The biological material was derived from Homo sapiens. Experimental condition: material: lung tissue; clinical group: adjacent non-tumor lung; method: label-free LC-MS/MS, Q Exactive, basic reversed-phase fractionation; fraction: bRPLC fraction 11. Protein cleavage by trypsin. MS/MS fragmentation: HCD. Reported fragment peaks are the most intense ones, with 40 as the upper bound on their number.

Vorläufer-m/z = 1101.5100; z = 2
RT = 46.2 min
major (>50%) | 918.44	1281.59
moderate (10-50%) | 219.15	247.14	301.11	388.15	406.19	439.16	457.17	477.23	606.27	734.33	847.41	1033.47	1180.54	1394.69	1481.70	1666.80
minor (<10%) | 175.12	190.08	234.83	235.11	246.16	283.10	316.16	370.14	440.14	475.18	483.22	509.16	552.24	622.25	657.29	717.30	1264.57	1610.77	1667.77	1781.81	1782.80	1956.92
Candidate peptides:
- VFSSNGQ(+0.98)SITFDAIQEAC(+57.02)AR (moderate)
- VFSSN(+0.98)GQSITFDAIQEAC(+57.02)AR (very weak)
Peak assignments, assuming the first: [(175.12, "y(1)"), (246.16, "y(2)"), (406.19, "y(3)"), (477.23, "y(4)"), (606.27, "y(5)"), (734.33, "y(6)"), (847.41, "y(7)"), (918.44, "y(8)"), (1033.47, "y(9)"), (1180.54, "y(10)"), (1281.59, "y(11)"), (1394.69, "y(12)"), (1481.70, "y(13)"), (1667.77, "y(15)"), (1781.81, "y(16)"), (247.14, "b(2)"), (717.30, "y(6)-NH3"), (1264.57, "y(11)-NH3"), (316.16, "b(3)-H2O"), (219.15, "a(2)"), (235.11, "int. FS"), (301.11, "int. NGQ(+0.98)"), (388.15, "int. SNGQ(+0.98)")]